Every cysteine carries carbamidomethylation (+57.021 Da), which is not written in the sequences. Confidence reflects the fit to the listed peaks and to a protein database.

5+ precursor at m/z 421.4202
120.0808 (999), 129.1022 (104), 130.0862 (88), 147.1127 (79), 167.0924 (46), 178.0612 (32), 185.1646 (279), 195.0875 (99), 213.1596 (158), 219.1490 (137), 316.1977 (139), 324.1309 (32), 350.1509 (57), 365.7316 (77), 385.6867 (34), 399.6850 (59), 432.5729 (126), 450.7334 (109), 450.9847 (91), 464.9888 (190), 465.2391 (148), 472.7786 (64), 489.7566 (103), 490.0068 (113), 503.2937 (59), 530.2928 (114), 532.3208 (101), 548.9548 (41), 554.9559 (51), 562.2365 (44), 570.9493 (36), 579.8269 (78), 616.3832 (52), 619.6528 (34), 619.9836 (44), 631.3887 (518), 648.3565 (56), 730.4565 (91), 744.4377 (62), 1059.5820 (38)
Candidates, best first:
1. FVGHETHHVDSLQIRAEK - 0.99
Formula: C92H143N29O28
Mass error: -0.5 ppm
Share of listed intensity explained: 49%
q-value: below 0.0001
Observed mass: 2102.065 Da
Order not fixed by the main ion series: F1-V2, G3-H4, E5-H7, S11-L12, R15-E17
Interpreted peaks: 120.0808 is imm(F), 219.1490 is a(2), 432.5729 is y(11)³⁺, 530.2928 is y(9)²⁺, 129.1022 is y(1)-H2O, 195.0875 is internal-GH, 130.0862 is y(1)-NH3, 147.1127 is y(1), 579.8269 is y(10)²⁺, 472.7786 is y(8)²⁺, 744.4377 is y(6), 503.2937 is y(4), 648.3565 is y(11)²⁺, 616.3832 is y(5), 554.9559 is y(14)³⁺, 167.0924 is internal-GH-CO, 619.9836 is y(16)³⁺ iso1, 1059.5820 is y(9), 619.6528 is y(16)³⁺, 324.1309 is internal-GHE

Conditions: Taxonomy: Trichoplusia ni. The sample: strain: High Five cells; material: purified recombinant human UBR4/KCMF1/CALM1 complex with copurified insect proteins; extract: HisTrap affinity and size-exclusion purification. Proteolytic enzyme: trypsin. Acquisition: HCD on Orbitrap Exploris 480.